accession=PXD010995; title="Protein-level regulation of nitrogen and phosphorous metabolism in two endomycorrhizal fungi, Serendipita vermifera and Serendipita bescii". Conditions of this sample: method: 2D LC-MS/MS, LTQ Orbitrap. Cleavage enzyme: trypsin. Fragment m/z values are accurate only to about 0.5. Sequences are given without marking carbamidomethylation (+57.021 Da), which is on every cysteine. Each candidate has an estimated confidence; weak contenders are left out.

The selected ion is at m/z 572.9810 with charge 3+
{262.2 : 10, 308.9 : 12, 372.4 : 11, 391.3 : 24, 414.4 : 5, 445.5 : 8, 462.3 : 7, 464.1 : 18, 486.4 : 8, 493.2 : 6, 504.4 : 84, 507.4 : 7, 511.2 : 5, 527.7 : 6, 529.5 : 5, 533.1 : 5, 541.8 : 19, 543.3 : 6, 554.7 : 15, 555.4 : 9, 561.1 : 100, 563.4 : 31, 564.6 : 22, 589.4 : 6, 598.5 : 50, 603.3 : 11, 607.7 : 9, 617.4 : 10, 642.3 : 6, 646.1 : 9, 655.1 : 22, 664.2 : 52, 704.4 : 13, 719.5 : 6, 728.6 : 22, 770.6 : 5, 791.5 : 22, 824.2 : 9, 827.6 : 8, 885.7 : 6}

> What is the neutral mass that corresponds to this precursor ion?
1715.921 Da [(m/z − 1.00728) × 3].

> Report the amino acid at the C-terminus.
R = arginine.

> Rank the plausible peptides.
ATAKPAASEVSSILESR
Posterior probability: 0.99
Other candidates: nothing close

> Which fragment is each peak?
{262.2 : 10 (y2), 308.9 : 12 (none), 372.4 : 11 (b4), 391.3 : 24 (y3), 414.4 : 5 (b9^2), 445.5 : 8 (none), 462.3 : 7 (none), 464.1 : 18 (b10^2), 486.4 : 8 (y4-H2O), 493.2 : 6 (none), 504.4 : 84 (y4), 507.4 : 7 (b11^2), 511.2 : 5 (none), 527.7 : 6 (none), 529.5 : 5 (none), 533.1 : 5 (none), 541.8 : 19 (b12-H2O^2), 543.3 : 6 (none), 554.7 : 15 (none), 555.4 : 9 (none), 561.1 : 100 (none), 563.4 : 31 (none), 564.6 : 22 (none), 589.4 : 6 (y11^2), 598.5 : 50 (b13-H2O^2), 603.3 : 11 (none), 607.7 : 9 (b13^2), 617.4 : 10 (y5), 642.3 : 6 (none), 646.1 : 9 (none), 655.1 : 22 (b14-H2O^2), 664.2 : 52 (b14^2), 704.4 : 13 (y6), 719.5 : 6 (b15-H2O^2), 728.6 : 22 (b15^2 or y14-H2O^2), 770.6 : 5 (none), 791.5 : 22 (y7), 824.2 : 9 (none), 827.6 : 8 (b9), 885.7 : 6 (none)}